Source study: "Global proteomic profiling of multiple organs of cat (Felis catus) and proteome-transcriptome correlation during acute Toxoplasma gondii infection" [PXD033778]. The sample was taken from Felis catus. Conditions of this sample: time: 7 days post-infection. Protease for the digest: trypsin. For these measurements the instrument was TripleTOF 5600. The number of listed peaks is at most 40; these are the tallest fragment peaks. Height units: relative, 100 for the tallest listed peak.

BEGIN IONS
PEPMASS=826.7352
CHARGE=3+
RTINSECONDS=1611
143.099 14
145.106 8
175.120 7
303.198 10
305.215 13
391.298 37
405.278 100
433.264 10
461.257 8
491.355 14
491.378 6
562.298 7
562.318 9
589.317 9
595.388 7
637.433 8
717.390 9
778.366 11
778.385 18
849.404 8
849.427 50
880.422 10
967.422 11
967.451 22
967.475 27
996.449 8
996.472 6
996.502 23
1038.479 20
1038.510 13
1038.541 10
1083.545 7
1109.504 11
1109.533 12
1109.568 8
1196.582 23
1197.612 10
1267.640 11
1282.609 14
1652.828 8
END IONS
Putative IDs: {"(itraq8)-QESEAFSQASAASYQQQASR": 0.99}
Modifications: an iTRAQ 8-plex tag on the N-terminus
Calculated mass: 2477.1726 Da
Bond coverage: 12 of 19
Organism: Felis catus
Matched peaks: {"175.120": "y1+", "305.215": "whole tag", "405.278": "a1+", "433.264": "b1+", "562.318": "b2+", "778.385": "b4+", "849.427": "b5+", "880.422": "y7+", "967.451": "y8+", "996.502": "b6+", "1038.510": "y9+", "1083.545": "b7+", "1109.533": "y10+", "1196.582": "y11+", "1282.609": "b9+"}